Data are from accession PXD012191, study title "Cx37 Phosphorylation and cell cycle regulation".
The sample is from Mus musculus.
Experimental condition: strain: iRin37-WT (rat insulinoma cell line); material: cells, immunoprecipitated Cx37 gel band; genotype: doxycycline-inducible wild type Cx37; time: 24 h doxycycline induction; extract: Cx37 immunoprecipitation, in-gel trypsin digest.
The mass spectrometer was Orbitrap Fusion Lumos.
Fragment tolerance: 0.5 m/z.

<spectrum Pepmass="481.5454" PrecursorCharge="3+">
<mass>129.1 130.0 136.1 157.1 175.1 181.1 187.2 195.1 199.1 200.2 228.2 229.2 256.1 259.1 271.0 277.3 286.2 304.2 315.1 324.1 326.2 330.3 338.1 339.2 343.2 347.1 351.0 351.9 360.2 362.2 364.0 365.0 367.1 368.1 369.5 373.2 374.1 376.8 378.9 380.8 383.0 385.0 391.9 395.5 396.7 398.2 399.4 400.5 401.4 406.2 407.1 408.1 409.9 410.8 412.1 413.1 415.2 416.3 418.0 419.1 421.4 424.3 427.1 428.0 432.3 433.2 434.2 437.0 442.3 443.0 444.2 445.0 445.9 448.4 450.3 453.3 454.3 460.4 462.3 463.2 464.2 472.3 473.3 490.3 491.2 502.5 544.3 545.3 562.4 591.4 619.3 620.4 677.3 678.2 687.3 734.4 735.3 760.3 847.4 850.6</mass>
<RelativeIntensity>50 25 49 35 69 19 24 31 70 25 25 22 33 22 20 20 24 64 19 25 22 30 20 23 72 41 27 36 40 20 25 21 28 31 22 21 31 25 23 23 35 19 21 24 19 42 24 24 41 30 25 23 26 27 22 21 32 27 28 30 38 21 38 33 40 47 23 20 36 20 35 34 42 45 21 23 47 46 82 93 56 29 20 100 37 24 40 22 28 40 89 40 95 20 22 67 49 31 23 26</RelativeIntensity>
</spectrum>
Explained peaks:
129.1: a1
157.1: y1-H2O
175.1: y1
228.2: a2
256.1: b2
304.2: y2
326.2: b3-NH3
339.2: y5²⁺
343.2: b3
433.2: y3
490.3: b4
491.2: b4 iso1
619.3: b5
620.4: b5 iso1
677.3: y5
678.2: y5 iso1
Top hit: RVSFEM[+15.9949]DEEER (confidence 0.99)
Modified residues: oxidation on M6 | Formula: C58H91N17O24S | Calculated monoisotopic mass: 1441.6144 Da | Matched intensity: 24% | Backbone bonds with an ion: 8 of 10 | Neutral mass: 1441.614 Da | Residues whose order the peaks leave open: R1-V2, D7-E8